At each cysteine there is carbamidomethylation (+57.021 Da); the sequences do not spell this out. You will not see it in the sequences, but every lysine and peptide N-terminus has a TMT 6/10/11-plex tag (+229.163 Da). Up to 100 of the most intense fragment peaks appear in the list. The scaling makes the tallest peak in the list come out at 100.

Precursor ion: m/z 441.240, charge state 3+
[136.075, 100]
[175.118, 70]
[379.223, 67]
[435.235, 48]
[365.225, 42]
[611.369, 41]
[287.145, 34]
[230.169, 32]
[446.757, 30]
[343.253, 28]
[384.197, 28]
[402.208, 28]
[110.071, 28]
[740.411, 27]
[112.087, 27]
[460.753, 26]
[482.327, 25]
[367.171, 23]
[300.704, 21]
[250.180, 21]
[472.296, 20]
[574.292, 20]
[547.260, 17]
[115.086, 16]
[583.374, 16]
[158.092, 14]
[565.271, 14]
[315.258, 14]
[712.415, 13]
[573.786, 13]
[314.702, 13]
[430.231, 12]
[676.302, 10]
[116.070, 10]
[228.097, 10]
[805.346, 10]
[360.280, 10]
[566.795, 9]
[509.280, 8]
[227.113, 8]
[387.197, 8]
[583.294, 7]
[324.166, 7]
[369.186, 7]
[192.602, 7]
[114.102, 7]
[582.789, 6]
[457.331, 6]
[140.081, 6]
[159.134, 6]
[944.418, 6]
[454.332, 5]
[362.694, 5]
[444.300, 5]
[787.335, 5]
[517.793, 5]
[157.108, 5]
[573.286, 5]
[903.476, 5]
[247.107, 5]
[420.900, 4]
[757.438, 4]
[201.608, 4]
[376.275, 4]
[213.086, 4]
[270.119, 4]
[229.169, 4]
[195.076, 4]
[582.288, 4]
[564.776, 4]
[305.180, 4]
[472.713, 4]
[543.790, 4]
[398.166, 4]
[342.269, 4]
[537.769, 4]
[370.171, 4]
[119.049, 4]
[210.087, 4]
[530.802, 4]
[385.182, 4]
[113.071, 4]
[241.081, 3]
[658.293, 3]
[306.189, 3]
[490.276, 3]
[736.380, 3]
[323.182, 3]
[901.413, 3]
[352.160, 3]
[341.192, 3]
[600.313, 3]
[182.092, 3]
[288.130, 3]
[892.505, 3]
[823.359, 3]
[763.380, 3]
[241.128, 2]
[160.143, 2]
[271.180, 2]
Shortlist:
  LREEYP[Oxidation]NR | 0.30
Identified fragments:
112.087,R-NH3 immonium
136.075,Y immonium
157.108,y(1)-H2O
158.092,y(1)-NH3
175.118,y(1)
201.608,y(3)++
228.097,internal P[Oxidation]N
230.169,tag ion
250.180,b(2)++
306.189,b(3)-NH3++
314.702,b(3)++
315.258,a(1)
343.253,b(1)
379.223,b(4)++
384.197,y(3)-H2O
385.182,y(3)-NH3
402.208,y(3)
435.235,precursor-H2O+++
460.753,b(5)++
482.327,b(2)-NH3
547.260,y(4)-H2O
565.271,y(4)
611.369,b(3)-NH3
676.302,y(5)-H2O
740.411,b(4)-NH3
757.438,b(4)
805.346,y(6)-H2O
823.359,y(6)
903.476,b(5)-NH3

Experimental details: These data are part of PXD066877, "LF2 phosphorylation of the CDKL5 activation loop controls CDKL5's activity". Sample from Chlamydomonas reinhardtii. Recorded for this sample: method: TMT 6-plex, Q Exactive Plus. Protease for the digest: trypsin. These are HCD spectra.